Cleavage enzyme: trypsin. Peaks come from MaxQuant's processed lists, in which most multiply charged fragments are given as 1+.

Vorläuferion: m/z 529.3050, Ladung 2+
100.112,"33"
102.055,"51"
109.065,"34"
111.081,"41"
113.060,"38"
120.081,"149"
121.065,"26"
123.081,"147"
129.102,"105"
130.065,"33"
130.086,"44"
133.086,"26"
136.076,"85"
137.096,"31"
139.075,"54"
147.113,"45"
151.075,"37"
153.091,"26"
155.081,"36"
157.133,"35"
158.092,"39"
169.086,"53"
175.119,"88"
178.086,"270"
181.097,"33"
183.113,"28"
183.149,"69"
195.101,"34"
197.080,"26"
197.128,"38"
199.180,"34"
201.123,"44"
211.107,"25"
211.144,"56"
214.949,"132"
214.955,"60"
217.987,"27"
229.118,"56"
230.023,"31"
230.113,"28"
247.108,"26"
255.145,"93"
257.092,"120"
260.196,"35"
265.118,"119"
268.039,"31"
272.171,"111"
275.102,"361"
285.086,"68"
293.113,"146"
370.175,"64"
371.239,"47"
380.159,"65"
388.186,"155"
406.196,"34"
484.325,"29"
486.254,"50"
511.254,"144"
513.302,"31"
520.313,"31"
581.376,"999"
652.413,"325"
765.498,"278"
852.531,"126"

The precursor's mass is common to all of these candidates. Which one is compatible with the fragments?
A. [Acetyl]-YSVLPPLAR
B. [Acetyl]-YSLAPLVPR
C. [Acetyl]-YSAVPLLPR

B: [Acetyl]-YSLAPLVPR. In terms of matched b and y ions, the counts are 4 for A, 10 for B and 5 for C.

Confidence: 0.85
What each peak is: y5 = 581.376 | b2-18 = 275.102 | y6 = 652.413 | y7 = 765.498 | a1 = 178.086 | b3-18 = 388.186 | b2 = 293.113 | y8 = 852.531 | a2 = 265.118 | y2 = 272.171 | y2-17 = 255.145 | y1 = 175.119 | imm(Y) = 136.076 | int. PL-28 = 183.149 | int. PL = 211.144 | y3 = 371.239 | int. SL = 201.123 | y1-17 = 158.092 | int. VP = 197.128 | b3 = 406.196 | y4 = 484.325 | int. SL-18 = 183.113